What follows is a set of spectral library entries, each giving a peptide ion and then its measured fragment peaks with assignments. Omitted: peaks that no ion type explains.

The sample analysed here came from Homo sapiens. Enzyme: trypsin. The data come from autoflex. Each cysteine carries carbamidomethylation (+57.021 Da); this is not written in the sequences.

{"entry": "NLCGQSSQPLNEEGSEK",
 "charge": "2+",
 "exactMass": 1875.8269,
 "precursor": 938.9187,
 "peaks": [[371.136, 0.090, "b3-NH3"], [420.201, 0.166, "y4"], [445.183, 0.101, "b4"], [573.246, 0.161, "b5"], [642.263, 0.141, "b6-H2O"], [643.251, 0.087, "b6-NH3"], [660.272, 0.322, "b6"], [730.274, 0.087, "b7-NH3"], [825.344, 0.243, "y15 2+"], [857.357, 0.189, "b8-H2O"], [858.342, 0.247, "b8-NH3"], [875.369, 0.318, "b8"], [881.905, 0.107, "y16 2+"], [930.394, 0.270, "precursor-NH3 2+"], [1002.476, 1.000, "y9"], [1085.505, 0.272, "b10"], [1130.529, 0.096, "y10"], [1217.558, 0.104, "y11"]]}
How sure: 0.99

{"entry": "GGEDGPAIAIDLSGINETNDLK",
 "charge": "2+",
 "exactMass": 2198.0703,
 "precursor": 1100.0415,
 "peaks": [[375.219, 0.050, "y3"], [388.146, 0.052, "a5"], [398.127, 0.053, "b5-H2O"], [416.137, 0.076, "b5"], [584.231, 0.178, "b7"], [590.314, 0.082, "y5"], [669.318, 0.194, "a8"], [679.303, 0.373, "b8-H2O"], [697.312, 1.000, "b8"], [719.359, 0.082, "y6"], [740.353, 0.069, "a9"], [750.344, 0.123, "b9-H2O"], [768.350, 0.460, "b9"], [833.402, 0.259, "y7"], [853.438, 0.051, "a10"], [863.416, 0.083, "b10-H2O"], [881.436, 0.387, "b10"], [892.471, 0.177, "y17 2+"], [920.984, 0.287, "y18 2+"], [946.470, 0.068, "y8"], [996.468, 0.059, "b11"], [1003.500, 0.240, "y9"], [1090.523, 0.140, "y10"], [1091.536, 0.414, "precursor-NH3 2+"], [1109.551, 0.164, "b12"], [1203.619, 0.111, "y11"], [1318.651, 0.289, "y12"], [1431.705, 0.106, "y13"], [1502.766, 0.173, "y14"]]}
How sure: 0.99

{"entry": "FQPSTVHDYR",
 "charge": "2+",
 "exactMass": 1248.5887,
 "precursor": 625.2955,
 "peaks": [[276.131, 0.159, "b2"], [338.178, 0.127, "y2"], [390.683, 0.151, "b7-NH3 2+"], [460.217, 0.112, "b4"], [542.762, 0.112, "y9-H2O 2+"], [543.251, 0.239, "b5-H2O"], [544.233, 0.131, "b5-NH3"], [590.257, 0.113, "y4"], [616.289, 0.327, "precursor-H2O 2+"], [689.339, 0.301, "y5"], [790.382, 0.113, "y6"], [974.467, 1.000, "y8"]]}
How sure: 0.98